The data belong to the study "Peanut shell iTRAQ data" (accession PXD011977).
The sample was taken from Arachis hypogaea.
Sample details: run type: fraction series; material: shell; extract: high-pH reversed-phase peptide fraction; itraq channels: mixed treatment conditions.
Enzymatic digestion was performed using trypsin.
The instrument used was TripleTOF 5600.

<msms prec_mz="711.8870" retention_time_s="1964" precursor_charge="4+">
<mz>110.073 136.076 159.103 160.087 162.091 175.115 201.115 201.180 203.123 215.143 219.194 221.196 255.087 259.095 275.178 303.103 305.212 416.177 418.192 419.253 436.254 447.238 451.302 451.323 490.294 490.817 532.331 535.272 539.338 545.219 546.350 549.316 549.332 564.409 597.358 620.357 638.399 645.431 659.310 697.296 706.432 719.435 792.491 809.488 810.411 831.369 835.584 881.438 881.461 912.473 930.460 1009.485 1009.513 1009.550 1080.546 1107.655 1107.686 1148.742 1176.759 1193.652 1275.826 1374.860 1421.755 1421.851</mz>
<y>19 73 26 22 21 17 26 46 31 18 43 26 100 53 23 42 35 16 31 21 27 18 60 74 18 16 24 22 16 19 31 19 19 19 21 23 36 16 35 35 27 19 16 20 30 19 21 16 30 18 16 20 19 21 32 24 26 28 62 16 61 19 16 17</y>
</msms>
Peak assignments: {"136.076": "imm Y", "305.212": "whole tag", "490.817": "b4++", "539.338": "b5++", "809.488": "b11++", "810.411": "y6", "881.461": "y7", "1009.513": "y9", "1009.550": "b16-NH3++", "1080.546": "y10", "1176.759": "b6", "1275.826": "b7"}
Suggested sequence: [iTRAQ8plex]-K[iTRAQ8plex]VSGPVVVADGM[Oxidation]AGAAMYELVR - 90%
Calculated mass: 2843.5499 Da | Explained intensity: 23% | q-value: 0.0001 | Protein match: V-type proton ATPase catalytic subunit A (Ahy_A04g021649, A0A445DLJ6) | Species: Arachis hypogaea | Precursor neutral mass: 2843.519 Da | Order taken from the database: K1-G4, V8-G11, G14-A15, M17-R22